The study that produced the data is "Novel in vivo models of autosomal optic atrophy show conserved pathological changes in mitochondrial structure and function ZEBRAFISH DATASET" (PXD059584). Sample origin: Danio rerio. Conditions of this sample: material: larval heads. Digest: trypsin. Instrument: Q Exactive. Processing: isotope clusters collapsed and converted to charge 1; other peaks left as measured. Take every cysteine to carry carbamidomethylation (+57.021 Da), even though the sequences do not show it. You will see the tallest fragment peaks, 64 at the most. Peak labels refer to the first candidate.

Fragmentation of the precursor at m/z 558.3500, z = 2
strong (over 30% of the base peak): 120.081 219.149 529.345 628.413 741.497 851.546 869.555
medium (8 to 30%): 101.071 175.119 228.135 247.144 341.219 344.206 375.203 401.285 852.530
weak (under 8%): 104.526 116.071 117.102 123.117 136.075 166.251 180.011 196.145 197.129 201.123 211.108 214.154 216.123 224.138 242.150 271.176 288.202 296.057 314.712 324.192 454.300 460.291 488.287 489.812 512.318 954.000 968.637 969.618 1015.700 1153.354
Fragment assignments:
- 175.119: y1
- 288.202: y2
- 401.285: y3
- 529.345: y4
- 628.413: y5
- 314.712: y5++
- 741.497: y6
- 869.555: y7
- 247.144: b2
- 375.203: b3
- 488.287: b4
- 271.176: y2-NH3
- 512.318: y4-NH3
- 852.530: y7-NH3
- 219.149: a2
- 460.291: a4
- 214.154: int QL-CO
- 228.135: int VQ
- 242.150: int QL
- 341.219: int VQL
- 454.300: int LVQL
- 101.071: immonium Q
- 120.081: immonium F
Call: FVQLVQLLR - 99%
Modified residues: none
Formula: C53H90N14O12
Intensity explained: 84%
Bond coverage: 7 of 8
Precursor neutral mass: 1114.685 Da